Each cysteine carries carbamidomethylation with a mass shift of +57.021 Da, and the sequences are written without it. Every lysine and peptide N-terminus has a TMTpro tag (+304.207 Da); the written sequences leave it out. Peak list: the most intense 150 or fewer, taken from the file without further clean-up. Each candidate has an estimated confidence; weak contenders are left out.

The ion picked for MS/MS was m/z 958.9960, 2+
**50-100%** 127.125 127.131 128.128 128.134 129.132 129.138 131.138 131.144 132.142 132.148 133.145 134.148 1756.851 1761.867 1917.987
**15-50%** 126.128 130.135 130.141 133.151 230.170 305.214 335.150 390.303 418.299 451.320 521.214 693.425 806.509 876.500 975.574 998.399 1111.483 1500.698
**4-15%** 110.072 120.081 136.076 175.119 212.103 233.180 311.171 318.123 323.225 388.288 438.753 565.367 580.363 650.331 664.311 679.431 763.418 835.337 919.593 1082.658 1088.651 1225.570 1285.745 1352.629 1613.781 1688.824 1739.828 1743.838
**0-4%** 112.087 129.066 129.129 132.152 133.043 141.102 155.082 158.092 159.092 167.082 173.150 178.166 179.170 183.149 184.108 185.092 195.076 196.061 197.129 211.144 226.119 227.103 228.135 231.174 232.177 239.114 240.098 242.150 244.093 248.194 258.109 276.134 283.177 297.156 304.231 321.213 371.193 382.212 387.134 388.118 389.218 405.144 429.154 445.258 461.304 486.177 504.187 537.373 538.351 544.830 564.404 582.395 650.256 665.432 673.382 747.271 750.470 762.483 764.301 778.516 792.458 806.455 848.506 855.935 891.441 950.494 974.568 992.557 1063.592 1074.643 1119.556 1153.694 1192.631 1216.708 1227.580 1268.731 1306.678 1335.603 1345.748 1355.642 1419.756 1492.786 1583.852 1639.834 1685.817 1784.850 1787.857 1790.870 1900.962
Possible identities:
1. IFQILYANEGECR [99%]
Elemental formula: C79[13C]7H134N20[15N]2O25S
Share of listed intensity explained: 64%
Bonds covered: 11 of 12
Source protein: Rho-associated protein kinase 1 (LOC103059344, A0A9F3QSL2)
Residues: 212-224
Taxon: Python bivittatus
Measured neutral mass: 1915.977 Da
Order taken from the database: G10-E11
Labelled peaks: y1 175.119, y2 335.150, y4 521.214, y5 650.256, y6 764.301, y7 835.337, y8 998.399, y9 1111.483, y11 1352.629, b1 418.299, b2 565.367, b3 693.425, b4 806.509, b5 919.593, b6 1082.658, b7 1153.694, y1-17 158.092, y2-17 318.123, y4-17 504.187, y6-17 747.271, y11-17 1335.603, a1 390.303, a2 537.373, a3 665.432, a4 778.516, internal-FQI 389.218, Imm-R-17 112.087, Imm-F 120.081, Imm-C(cam) 133.043, Imm-Y 136.076, cleaved tag 305.214, reporter ion 126.128, reporter ion 127.125, reporter ion 127.131, reporter ion 128.128, reporter ion 128.134, reporter ion 129.129, reporter ion 129.132, reporter ion 129.138, reporter ion 130.135, reporter ion 130.141, reporter ion 131.138, reporter ion 131.144, reporter ion 132.142, reporter ion 132.148, reporter ion 132.152, reporter ion 133.145, reporter ion 133.151, reporter ion 134.148

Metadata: Organism: Python bivittatus. Sample conditions: material: heart ventricle tissue; mixed: pooled feeding timepoints (TMT multiplex). Peptides were produced with trypsin as the protease. Instrument of acquisition: Q Exactive HF-X. Multiply charged fragments may be listed at their singly charged m/z, since the data were charge-deconvoluted.